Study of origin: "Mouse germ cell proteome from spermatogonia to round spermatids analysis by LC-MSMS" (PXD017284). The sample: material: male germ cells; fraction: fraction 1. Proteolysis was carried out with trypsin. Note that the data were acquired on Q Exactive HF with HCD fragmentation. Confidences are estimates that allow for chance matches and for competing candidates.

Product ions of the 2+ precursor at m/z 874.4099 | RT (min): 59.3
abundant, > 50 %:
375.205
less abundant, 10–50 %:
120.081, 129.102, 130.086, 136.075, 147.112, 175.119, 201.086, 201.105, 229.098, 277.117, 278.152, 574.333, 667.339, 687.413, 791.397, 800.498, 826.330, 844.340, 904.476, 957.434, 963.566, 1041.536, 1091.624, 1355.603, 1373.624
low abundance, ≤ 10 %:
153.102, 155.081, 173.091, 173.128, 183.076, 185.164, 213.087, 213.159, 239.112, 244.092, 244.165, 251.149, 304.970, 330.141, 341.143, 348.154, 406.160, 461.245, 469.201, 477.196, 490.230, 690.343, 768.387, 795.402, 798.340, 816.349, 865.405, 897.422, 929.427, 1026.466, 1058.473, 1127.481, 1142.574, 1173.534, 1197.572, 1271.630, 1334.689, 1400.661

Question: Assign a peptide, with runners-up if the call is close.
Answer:
#1 EAFEETHLTSLDPMK (high)

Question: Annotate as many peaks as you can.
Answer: 375.205 (y_3), 147.112 (y_1), 120.081 (imm(F)), 129.102 (y_1-H2O), 1373.624 (b_12), 278.152 (y_2), 201.086 (b_2), 791.397 (y_7), 201.105 (int PM-CO), 130.086 (y_1-NH3), 229.098 (int PM), 904.476 (y_8), 277.117 (int FE), 1041.536 (y_9), 1355.603 (b_12-H2O), 957.434 (b_8), 844.340 (b_7), 826.330 (b_7-H2O), 1142.574 (y_10), 173.091 (a_2), 490.230 (y_4), 213.087 (int DP), 1271.630 (y_11), 348.154 (b_3), 239.112 (int TH), 690.343 (y_6), 251.149 (int HL), 865.405 (prec-H2O(2+)), 816.349 (a_7), 1058.473 (b_9), 183.076 (b_2-H2O), 330.141 (b_3-H2O), 477.196 (b_4), 929.427 (a_8), 1400.661 (y_12), 406.160 (int FEE)

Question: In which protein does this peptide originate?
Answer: Pyridoxine-5'-phosphate oxidase (Pnpo, Q91XF0), residues 46 to 60.

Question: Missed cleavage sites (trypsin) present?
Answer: None were missed.

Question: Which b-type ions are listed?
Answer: b2, b3, b4, b7, b8, b9 and b12.

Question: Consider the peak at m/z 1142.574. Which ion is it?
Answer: The peak at m/z 1142.574 is y_10: the last 10 residues (THLTSLDPMK), charge 1+.